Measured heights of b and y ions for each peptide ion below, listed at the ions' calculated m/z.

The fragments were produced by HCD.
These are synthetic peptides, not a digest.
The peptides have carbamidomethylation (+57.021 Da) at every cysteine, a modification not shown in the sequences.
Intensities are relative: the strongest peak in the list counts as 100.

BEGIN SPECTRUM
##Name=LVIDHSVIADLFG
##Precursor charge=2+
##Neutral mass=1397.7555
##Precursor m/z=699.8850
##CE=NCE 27
213.160 | 10 = b2
223.108 | 88 = y2
336.192 | 5 = y3
439.261 | 5 = b8++
451.219 | 1 = y4
474.779 | 4 = b9++
522.256 | 2 = y5
532.293 | 62 = b10++
578.330 | 4 = b5
588.835 | 14 = b11++
635.340 | 1 = y6
662.369 | 2 = b12++
665.362 | 8 = b6
764.430 | 20 = b7
877.514 | 25 = b8
948.551 | 14 = b9
1063.578 | 100 = b10
1176.662 | 79 = b11
1186.610 | 1 = y11
END SPECTRUM

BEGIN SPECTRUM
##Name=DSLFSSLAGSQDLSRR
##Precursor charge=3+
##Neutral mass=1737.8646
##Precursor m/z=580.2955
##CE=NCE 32
175.119 | 9 = y1
203.066 | 8 = b2
316.150 | 5 = b3
459.741 | 5 = y8++
495.260 | 9 = y9++
531.336 | 4 = y4
551.802 | 7 = y10++
595.318 | 20 = y11++
638.834 | 85 = y12++
712.368 | 100 = y13++
768.910 | 21 = y14++
812.426 | 1 = y15++
END SPECTRUM

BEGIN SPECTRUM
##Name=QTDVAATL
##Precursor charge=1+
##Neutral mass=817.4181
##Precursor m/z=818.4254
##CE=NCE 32
230.114 | 49 = b2
233.150 | 17 = y2
304.187 | 3 = y3
345.140 | 100 = b3
444.209 | 55 = b4
515.246 | 32 = b5
586.283 | 16 = b6
687.331 | 5 = b7
END SPECTRUM

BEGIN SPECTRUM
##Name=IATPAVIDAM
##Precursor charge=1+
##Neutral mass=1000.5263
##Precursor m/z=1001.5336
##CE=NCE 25
185.128 | 2 = b2
221.095 | 2 = y2
286.176 | 8 = b3
336.122 | 3 = y3
449.206 | 6 = y4
454.266 | 22 = b5
548.275 | 8 = y5
553.334 | 92 = b6
666.419 | 37 = b7
716.365 | 100 = y7
781.445 | 21 = b8
817.412 | 23 = y8
852.483 | 24 = b9
END SPECTRUM

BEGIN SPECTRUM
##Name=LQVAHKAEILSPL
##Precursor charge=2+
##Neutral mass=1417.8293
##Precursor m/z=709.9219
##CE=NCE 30
132.102 | 2 = y1
229.155 | 100 = y2
242.150 | 15 = b2
316.187 | 19 = y3
341.218 | 4 = b3
495.790 | 3 = b9++
539.816 | 3 = y10++
549.314 | 7 = b5
552.332 | 2 = b10++
595.848 | 7 = b11++
644.375 | 3 = b12++
653.380 | 2 = y12++
677.409 | 4 = b6
748.446 | 2 = b7
877.489 | 7 = b8
990.573 | 8 = b9
1078.625 | 3 = y10
1103.657 | 14 = b10
1177.694 | 2 = y11
1190.689 | 26 = b11
END SPECTRUM

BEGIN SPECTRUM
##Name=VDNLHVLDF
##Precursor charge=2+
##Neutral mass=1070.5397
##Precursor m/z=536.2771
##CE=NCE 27
166.086 | 100 = y1
215.103 | 38 = b2
281.113 | 81 = y2
290.148 | 1 = b5++
329.146 | 10 = b3
339.682 | 5 = b6++
394.197 | 4 = y3
396.224 | 2 = b7++
442.230 | 3 = b4
453.738 | 25 = b8++
493.266 | 2 = y4
579.289 | 50 = b5
630.325 | 16 = y5
678.357 | 62 = b6
743.409 | 7 = y6
791.441 | 57 = b7
857.452 | 40 = y7
906.468 | 87 = b8
972.479 | 60 = y8
END SPECTRUM

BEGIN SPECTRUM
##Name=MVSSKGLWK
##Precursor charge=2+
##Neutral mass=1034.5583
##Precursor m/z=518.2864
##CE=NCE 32
147.113 | 13 = y1
231.116 | 30 = b2
318.148 | 4 = b3
333.192 | 12 = y2
359.716 | 2 = y6++
403.232 | 23 = y7++
446.276 | 3 = y3
452.766 | 19 = y8++
503.298 | 15 = y4
590.297 | 1 = b6
631.393 | 9 = y5
703.381 | 3 = b7
718.425 | 11 = y6
805.457 | 100 = y7
889.460 | 2 = b8
904.525 | 19 = y8
END SPECTRUM

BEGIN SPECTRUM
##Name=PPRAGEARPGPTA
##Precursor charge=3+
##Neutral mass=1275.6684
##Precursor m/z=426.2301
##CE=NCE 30
288.155 | 1 = y3
418.230 | 4 = b8++
442.230 | 2 = y5
495.267 | 44 = b10++
541.789 | 2 = y11++
590.315 | 100 = y12++
594.318 | 11 = b12++
608.315 | 2 = b6
669.368 | 2 = y7
926.469 | 1 = y10
END SPECTRUM

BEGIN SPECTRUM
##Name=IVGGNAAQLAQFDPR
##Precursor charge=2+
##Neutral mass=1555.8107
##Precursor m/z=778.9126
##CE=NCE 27
175.119 | 2 = y1
213.160 | 11 = b2
270.181 | 2 = b3
272.172 | 100 = y2
327.203 | 1 = b4
387.199 | 6 = y3
441.246 | 3 = b5
512.283 | 5 = b6
534.267 | 7 = y4
583.320 | 4 = b7
662.326 | 15 = y5
672.836 | 5 = y13++
711.378 | 5 = b8
722.371 | 4 = y14++
733.363 | 25 = y6
824.462 | 5 = b9
846.447 | 18 = y7
895.500 | 3 = b10
974.505 | 20 = y8
1023.558 | 2 = b11
1045.542 | 22 = y9
1116.580 | 8 = y10
1170.627 | 2 = b12
1230.623 | 3 = y11
1285.654 | 5 = b13
1287.644 | 2 = y12
1344.666 | 19 = y13
END SPECTRUM

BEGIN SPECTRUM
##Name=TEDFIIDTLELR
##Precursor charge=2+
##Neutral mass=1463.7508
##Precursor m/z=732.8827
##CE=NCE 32
175.119 | 9 = y1
231.098 | 41 = b2
288.203 | 17 = y2
346.124 | 81 = b3
417.246 | 6 = y3
493.193 | 23 = b4
530.330 | 6 = y4
606.277 | 6 = b5
631.377 | 39 = y5
746.404 | 51 = y6
859.488 | 100 = y7
972.572 | 43 = y8
1119.641 | 17 = y9
1234.668 | 30 = y10
END SPECTRUM